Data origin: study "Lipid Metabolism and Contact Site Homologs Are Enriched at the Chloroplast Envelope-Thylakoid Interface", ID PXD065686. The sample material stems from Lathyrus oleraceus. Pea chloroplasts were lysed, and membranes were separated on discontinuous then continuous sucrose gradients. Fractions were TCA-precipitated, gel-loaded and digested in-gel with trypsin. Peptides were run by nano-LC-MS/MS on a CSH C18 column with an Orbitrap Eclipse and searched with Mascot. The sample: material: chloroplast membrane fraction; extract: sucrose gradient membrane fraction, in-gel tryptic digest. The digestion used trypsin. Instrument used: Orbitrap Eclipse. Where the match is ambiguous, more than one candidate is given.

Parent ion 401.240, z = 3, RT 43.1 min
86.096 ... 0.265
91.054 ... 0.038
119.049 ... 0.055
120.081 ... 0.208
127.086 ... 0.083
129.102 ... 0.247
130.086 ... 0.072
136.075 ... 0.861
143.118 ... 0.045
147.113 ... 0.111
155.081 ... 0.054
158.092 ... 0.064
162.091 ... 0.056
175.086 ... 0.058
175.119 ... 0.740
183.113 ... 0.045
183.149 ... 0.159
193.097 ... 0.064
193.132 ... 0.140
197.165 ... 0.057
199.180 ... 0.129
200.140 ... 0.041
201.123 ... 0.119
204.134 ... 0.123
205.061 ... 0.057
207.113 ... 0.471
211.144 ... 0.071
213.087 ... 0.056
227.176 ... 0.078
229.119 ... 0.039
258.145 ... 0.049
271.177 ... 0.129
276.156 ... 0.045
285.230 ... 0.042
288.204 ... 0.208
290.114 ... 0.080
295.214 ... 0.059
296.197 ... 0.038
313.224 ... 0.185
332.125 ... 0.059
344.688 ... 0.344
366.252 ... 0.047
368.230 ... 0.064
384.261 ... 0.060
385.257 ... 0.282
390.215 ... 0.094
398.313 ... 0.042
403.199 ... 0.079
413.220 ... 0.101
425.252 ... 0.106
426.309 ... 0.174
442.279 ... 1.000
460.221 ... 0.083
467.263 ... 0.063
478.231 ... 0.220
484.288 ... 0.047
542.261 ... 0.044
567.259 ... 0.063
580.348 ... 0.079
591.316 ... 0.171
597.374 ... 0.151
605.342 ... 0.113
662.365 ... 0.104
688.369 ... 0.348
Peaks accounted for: y1 +R at 175.119, y2 +L at 288.204, y3 +P at 385.257, y3++ at 193.132, y4 +G at 442.279, y5 +Y at 605.342, y6 +G at 662.365, b2 +KA at 200.140, b3 +I at 313.224, b4 +I at 426.309, b6 +NG at 597.374, y1-NH3 at 158.092, y2-NH3 at 271.177, y3-NH3 at 368.230, y4-NH3 at 425.252, b2-NH3 at 183.113, b3-H2O at 295.214, b3-NH3 at 296.197, b6-NH3 at 580.348, a3 at 285.230, a4 at 398.313, int(GP-CO) at 127.086, int(GP) at 155.081, int(PL-CO) at 183.149, int(II-CO) at 199.180, int(PL) at 211.144, int(II) at 227.176, imm. L/I at 86.096, imm. Y at 136.075
ID: KAIINGYGPLR
Estimated confidence: 0.99
Other contenders: nothing close
Mods: none | Calculated mass: 1200.6979 Da | Explained intensity: 59% | Bond coverage: 9 of 10 | Protein match: Omega-6 fatty acid desaturase (KIW84_040250, A0A9D4X867) | Species: Pisum sativum | Precursor neutral mass: 1200.698 Da | Order taken from the database: K1-A2